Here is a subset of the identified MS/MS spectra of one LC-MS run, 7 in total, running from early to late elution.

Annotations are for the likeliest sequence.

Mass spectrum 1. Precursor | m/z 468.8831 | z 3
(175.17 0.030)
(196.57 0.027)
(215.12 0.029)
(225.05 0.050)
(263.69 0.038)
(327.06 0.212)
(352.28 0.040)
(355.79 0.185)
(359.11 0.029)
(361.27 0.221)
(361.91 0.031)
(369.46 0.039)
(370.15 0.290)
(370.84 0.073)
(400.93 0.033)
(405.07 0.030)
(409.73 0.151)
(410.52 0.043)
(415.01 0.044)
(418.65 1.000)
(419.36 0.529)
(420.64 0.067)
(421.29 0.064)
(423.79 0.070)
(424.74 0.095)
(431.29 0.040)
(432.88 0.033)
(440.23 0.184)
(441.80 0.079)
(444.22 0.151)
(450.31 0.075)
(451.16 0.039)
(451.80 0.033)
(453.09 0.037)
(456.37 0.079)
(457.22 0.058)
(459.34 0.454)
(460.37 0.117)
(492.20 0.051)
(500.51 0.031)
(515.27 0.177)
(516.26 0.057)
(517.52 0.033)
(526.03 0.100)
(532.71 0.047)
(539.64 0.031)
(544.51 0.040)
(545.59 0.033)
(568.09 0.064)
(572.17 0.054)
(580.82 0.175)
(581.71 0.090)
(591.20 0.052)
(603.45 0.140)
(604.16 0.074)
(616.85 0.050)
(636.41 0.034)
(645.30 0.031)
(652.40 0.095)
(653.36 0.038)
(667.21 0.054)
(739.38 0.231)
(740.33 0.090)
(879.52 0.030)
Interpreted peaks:
ion	m/z
b7^2	370.15
b8^2	419.36
y3	421.29
y7^2	440.23
b5	526.03
y4	568.09
y5	667.21
Possible sequences: {"GRTPNPDVM(ox)C(cam)NK": "85%"}
Modifications: oxidation on M9 and carbamidomethylation on C10 | Bond coverage: 4 of 11 | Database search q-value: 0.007 | Observed mass: 1403.627 Da | Residues the ladder does not order: G1-N5, P6-D7, C10-K12

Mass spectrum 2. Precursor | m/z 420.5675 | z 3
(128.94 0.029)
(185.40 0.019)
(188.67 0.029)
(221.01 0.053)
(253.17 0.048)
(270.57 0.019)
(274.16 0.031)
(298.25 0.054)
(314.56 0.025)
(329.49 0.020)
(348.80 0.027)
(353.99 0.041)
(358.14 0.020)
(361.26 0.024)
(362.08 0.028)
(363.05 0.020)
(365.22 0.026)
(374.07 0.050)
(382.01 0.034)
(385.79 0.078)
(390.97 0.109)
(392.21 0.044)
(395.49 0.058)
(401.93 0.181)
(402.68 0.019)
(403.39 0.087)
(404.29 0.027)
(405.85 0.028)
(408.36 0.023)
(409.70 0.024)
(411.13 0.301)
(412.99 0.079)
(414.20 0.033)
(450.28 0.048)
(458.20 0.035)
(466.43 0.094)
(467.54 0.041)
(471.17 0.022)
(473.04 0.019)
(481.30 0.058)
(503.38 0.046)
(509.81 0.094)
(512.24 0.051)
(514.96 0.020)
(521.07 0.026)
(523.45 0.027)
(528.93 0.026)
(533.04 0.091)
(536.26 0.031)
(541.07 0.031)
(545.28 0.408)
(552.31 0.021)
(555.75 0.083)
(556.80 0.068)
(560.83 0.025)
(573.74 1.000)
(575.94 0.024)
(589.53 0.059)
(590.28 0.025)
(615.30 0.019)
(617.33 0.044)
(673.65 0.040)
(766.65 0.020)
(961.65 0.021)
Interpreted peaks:
ion	m/z
y8^2	481.30
y9^2	509.81
y10^2	545.28
y11^2	573.74
y8	961.65
Possible sequences: {"IGAGEIEVDTKK": "99%"}
Modifications: none | Bond coverage: 4 of 11 | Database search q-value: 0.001 | Observed mass: 1258.681 Da | Residues the ladder does not order: E5-K12

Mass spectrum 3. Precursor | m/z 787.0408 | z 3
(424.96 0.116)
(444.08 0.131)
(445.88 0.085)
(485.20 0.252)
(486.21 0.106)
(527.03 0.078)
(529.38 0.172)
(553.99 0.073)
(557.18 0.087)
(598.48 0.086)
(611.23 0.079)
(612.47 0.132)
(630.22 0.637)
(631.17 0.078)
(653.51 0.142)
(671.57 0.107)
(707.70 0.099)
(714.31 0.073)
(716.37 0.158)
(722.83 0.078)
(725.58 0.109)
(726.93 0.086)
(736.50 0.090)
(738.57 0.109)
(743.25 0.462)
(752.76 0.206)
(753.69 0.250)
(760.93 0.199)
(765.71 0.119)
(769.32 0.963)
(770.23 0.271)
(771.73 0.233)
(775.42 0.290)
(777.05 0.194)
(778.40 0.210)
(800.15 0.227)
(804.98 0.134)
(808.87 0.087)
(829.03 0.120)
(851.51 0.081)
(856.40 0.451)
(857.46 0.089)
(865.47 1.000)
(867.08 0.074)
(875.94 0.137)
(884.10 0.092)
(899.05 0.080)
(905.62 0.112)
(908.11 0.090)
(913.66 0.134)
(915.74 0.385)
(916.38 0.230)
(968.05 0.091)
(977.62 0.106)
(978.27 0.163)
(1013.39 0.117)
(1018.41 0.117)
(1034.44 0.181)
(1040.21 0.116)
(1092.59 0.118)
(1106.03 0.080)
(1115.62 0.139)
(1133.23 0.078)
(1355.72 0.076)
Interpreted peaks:
ion	m/z
y5	529.38
y11^2	557.18
y6	630.22
y6 iso1	631.17
b12^2	716.37
y7	743.25
y14^2	753.69
b14^2	808.87
b15-18^2	856.40
b15^2	865.47
y16^2	867.08
b16^2	915.74
y19^2	1034.44
y20^2	1115.62
Possible sequences: {"EYNGYKVYDNQGGQLTPDAAR": "99%"}
Modifications: none | Bond coverage: 9 of 20 | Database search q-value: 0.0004 | Observed mass: 2358.101 Da | Residues the ladder does not order: N3-Y5, K6-V7, Y8-N10, Q11-G12, G13-Q14, P17-R21

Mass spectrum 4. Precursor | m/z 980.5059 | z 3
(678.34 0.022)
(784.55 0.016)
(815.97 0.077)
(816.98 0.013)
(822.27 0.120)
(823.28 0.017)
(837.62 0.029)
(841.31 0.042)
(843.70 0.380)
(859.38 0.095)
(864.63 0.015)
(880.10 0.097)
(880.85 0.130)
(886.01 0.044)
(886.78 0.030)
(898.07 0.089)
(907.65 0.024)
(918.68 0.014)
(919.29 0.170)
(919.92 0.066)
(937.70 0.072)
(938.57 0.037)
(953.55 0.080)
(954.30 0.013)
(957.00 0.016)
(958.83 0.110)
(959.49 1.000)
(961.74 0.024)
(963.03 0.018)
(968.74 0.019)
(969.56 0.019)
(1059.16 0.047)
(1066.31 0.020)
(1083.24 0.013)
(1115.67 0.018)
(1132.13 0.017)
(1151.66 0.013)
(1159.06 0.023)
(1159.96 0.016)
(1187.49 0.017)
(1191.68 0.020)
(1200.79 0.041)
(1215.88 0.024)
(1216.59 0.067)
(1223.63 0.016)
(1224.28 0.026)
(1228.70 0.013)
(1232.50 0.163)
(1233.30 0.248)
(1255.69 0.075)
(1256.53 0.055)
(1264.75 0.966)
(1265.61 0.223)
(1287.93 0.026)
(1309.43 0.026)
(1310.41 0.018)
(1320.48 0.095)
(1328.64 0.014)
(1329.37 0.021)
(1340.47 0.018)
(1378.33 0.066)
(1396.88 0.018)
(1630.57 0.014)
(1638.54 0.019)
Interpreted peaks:
ion	m/z
y6	678.34
y14^2	815.97
y7	841.31
y23^3	843.70
y25^3	919.29
y16^2	937.70
y18^2	1059.16
y20^2	1159.06
y23-18^2	1255.69
y23^2	1264.75
y24-17^2	1320.48
y25^2	1378.33
Possible sequences: {"AIVQPGGSIKDQDSIEM(ox)ANKYGITM(ox)LK": "99%"}
Modifications: oxidation on M17 and oxidation on M25 | Bond coverage: 8 of 26 | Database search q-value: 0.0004 | Observed mass: 2938.496 Da | Residues the ladder does not order: A1-I2, V3-Q4, P5-G7, S8-I9, K10-D11, Q12-D13, S14-K20, G22-K27

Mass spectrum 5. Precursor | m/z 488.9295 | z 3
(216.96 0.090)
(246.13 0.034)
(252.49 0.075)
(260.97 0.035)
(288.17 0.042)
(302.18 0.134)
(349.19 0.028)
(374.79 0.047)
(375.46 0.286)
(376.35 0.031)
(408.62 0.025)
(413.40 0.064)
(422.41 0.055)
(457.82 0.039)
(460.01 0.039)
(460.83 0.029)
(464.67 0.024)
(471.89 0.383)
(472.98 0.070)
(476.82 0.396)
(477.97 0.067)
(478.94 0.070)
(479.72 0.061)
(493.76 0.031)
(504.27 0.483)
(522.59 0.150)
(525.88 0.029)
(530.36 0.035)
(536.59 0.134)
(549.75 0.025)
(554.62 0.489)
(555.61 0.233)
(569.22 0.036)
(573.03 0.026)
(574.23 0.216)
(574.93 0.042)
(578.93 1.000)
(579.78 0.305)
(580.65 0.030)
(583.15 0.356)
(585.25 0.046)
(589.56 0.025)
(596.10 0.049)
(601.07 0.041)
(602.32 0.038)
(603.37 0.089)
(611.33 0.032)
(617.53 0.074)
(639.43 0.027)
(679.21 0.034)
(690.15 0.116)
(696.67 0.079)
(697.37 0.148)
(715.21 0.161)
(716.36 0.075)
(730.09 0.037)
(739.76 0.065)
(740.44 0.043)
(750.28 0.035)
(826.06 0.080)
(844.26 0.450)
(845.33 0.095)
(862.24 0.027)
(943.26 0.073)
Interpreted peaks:
ion	m/z
y2	288.17
y5^2	302.18
y3 or y6^2	375.46
y4	504.27
y9^2	525.88
y10-18^2	574.23
y10^2	583.15
y5	603.37
b7-18	697.37
b7	715.21
b7 iso1	716.36
y6	750.28
Possible sequences: {"EGLDKATFVESIR": "99%"}
Modifications: none | Bond coverage: 6 of 12 | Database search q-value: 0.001 | Observed mass: 1463.767 Da | Residues the ladder does not order: E1-L3, K5-T7, E10-S11, I12-R13

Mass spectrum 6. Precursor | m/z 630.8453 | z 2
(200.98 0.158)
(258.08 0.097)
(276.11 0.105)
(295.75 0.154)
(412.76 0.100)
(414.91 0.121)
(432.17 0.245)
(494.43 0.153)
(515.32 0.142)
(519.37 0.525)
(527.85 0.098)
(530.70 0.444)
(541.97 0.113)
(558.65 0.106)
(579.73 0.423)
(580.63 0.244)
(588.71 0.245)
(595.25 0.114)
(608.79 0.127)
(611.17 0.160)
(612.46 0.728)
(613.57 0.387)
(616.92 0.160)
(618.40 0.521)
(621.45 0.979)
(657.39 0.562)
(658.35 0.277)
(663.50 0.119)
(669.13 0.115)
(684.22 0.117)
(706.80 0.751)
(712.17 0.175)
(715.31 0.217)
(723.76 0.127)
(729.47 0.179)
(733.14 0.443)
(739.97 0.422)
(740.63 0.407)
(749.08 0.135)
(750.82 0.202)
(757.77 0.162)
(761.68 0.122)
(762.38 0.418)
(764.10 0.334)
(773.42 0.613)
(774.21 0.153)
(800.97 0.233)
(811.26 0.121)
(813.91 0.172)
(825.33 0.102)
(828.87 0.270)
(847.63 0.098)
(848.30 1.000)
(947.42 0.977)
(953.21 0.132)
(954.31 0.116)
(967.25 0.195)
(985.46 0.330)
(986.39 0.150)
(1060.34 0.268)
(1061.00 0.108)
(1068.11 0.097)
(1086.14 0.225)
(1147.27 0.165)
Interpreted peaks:
ion	m/z
b2	200.98
y2-18	258.08
y2	276.11
y4	432.17
y5	519.37
y10^2	530.70
y6	618.40
parent-18^2	621.45
y7-18	715.31
y7	733.14
b8-18	811.26
y8	848.30
y9	947.42
b10	985.46
b10 iso1	986.39
y10	1060.34
Possible sequences: {"ISIVDDVSGVTR": "99%"}
Modifications: none | Bond coverage: 8 of 11 | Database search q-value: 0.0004 | Observed mass: 1259.676 Da | Residues the ladder does not order: I1-S2, G9-V10, T11-R12

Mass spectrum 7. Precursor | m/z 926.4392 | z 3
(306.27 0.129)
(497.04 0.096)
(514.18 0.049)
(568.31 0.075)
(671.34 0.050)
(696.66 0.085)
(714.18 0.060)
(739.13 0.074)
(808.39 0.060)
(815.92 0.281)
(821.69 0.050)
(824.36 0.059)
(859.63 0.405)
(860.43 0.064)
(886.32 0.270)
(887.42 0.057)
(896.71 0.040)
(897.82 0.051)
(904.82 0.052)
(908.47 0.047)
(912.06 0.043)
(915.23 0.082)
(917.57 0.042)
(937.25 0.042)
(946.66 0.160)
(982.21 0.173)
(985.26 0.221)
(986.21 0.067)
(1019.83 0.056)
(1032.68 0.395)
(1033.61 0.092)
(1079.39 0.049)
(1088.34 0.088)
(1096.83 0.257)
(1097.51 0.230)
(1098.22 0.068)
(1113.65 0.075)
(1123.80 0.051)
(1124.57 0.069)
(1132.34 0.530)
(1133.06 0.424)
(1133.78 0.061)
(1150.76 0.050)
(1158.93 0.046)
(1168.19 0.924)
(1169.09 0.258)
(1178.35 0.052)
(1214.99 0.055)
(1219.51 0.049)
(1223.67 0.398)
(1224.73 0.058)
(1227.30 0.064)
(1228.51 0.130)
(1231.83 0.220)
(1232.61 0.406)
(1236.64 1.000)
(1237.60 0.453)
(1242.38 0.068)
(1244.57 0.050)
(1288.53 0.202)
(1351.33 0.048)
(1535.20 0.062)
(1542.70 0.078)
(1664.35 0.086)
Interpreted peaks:
ion	m/z
y2	306.27
b5-17	497.04
b5	514.18
b6-17	568.31
y11^2	671.34
b7	714.18
y6	739.13
y22^3	859.63
y7	886.32
y7 iso1	887.42
y15-18^2	915.23
b17^2	946.66
y16^2	982.21
y8	985.26
y8 iso1	986.21
b18^2	1019.83
y17^2	1032.68
y18-18^2 or y18-17^2	1088.34
y18^2	1096.83
y19^2	1132.34
b20^2	1150.76
y20-18^2	1158.93
y20^2	1168.19
y21^2	1231.83
b22^2	1236.64
y10	1242.38
y22^2	1288.53
Possible sequences: {"SNIQAAETDYKTNVEKVFTC(cam)GDMR": "99%"}
Modifications: carbamidomethylation on C20 | Bond coverage: 14 of 23 | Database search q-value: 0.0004 | Observed mass: 2776.296 Da | Residues the ladder does not order: S1-N2, D9-N13, E15-K16, T19-C20, G21-D22, M23-R24

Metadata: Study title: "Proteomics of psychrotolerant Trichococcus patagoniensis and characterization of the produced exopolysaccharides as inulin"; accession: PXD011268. Biological source: Trichococcus patagoniensis. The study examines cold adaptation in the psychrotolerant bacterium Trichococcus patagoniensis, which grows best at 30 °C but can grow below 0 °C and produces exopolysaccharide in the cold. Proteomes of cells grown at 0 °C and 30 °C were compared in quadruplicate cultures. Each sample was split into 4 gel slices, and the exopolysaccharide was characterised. The sample: strain: DSM 18806T; material: cells; treatment: growth at 30 °C; extract: French press lysate, in-gel tryptic digest; fraction: gel slice b. Digest: trypsin. Which instrument and fragmentation? LTQ Orbitrap and CID. MS2 resolution: low (0.5 m/z tolerance).